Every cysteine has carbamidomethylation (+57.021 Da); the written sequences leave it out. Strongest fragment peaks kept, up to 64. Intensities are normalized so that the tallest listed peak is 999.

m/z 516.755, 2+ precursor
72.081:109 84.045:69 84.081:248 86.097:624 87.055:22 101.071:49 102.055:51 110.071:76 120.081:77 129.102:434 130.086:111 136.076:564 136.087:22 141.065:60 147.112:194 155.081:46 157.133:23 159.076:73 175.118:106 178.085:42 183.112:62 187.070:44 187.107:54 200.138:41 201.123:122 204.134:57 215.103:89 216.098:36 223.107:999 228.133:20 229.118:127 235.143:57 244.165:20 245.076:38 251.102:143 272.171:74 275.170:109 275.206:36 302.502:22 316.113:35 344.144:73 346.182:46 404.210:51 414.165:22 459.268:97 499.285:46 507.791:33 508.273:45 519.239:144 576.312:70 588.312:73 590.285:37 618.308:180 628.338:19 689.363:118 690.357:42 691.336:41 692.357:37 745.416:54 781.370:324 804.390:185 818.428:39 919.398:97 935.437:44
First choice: LDDTELNGR
Confidence: 0.90
Could also be: none found
PTMs: none
Calculated mass: 1031.4884 Da
Bonds covered: 7 of 8
Observed mass: 1031.495 Da
Residues the ladder does not order: N7-G8
Peak assignments:
72.081 109 n/a
84.045 69 imm(E-18)
84.081 248 n/a
86.097 624 imm(L/I)
87.055 22 imm(N)
101.071 49 n/a
102.055 51 imm(E)
110.071 76 n/a
120.081 77 n/a
129.102 434 n/a
130.086 111 n/a
136.076 564 n/a
136.087 22 n/a
141.065 60 n/a
147.112 194 n/a
155.081 46 n/a
157.133 23 n/a
159.076 73 n/a
175.118 106 y1
178.085 42 n/a
183.112 62 n/a
187.070 44 n/a
187.107 54 n/a
200.138 41 n/a
201.123 122 a2
204.134 57 n/a
215.103 89 n/a
216.098 36 n/a
223.107 999 n/a
228.133 20 n/a
229.118 127 b2
235.143 57 n/a
244.165 20 n/a
245.076 38 n/a
251.102 143 n/a
272.171 74 n/a
275.170 109 n/a
275.206 36 n/a
302.502 22 n/a
316.113 35 n/a
344.144 73 b3
346.182 46 y3
404.210 51 n/a
414.165 22 n/a
459.268 97 y4
499.285 46 n/a
507.791 33 n/a
508.273 45 n/a
519.239 144 n/a
576.312 70 n/a
588.312 73 y5
590.285 37 n/a
618.308 180 n/a
628.338 19 n/a
689.363 118 y6
690.357 42 n/a
691.336 41 n/a
692.357 37 n/a
745.416 54 n/a
781.370 324 n/a
804.390 185 y7
818.428 39 n/a
919.398 97 y8
935.437 44 n/a
Further peaks fit a co-eluting peptide: SYYVDEAGK, charge 2, m/z 516.23; its peaks: y1 147.112; y2 204.134; b2 251.102; y3 275.170; b3 414.165; y5 519.239; y6 618.308; y7 781.370

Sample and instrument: Material from Nasonia vitripennis was analysed. The proteins underwent trypsin digestion. The instrument was Q Exactive HF.